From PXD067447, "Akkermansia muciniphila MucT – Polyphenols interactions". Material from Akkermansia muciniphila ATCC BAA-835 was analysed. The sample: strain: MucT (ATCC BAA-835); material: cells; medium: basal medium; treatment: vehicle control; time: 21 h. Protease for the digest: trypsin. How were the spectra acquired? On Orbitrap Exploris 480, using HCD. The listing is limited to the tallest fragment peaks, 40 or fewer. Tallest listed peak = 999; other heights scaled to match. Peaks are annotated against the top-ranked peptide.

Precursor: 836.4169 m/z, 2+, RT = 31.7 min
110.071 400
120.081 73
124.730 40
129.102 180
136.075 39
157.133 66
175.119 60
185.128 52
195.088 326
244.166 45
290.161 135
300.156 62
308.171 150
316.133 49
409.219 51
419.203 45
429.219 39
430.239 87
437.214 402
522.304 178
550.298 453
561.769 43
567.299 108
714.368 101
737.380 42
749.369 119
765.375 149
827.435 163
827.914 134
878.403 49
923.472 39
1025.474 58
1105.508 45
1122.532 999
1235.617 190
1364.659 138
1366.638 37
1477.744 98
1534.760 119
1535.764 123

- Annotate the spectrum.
  175.119 y1 +R, 749.369 y7, 878.403 y8 +E, 1025.474 y9 +F, 1122.532 y10 +P, 561.769 y10++, 1235.617 y11 +L, 1364.659 y12 +E, 1477.744 y13 +L, 1534.760 y14 +G, 195.088 b2 +HG, 308.171 b3 +L, 437.214 b4 +E, 550.298 b5 +L, 1105.508 y10-NH3, 290.161 b3-H2O, 419.203 b4-H2O, 409.219 a4, 522.304 a5, 300.156 GLE internal, 110.071 imm. H, 120.081 imm. F, 1535.764 y14 M+1

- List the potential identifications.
  #1 HGLELPFEGNAQGFR (99%)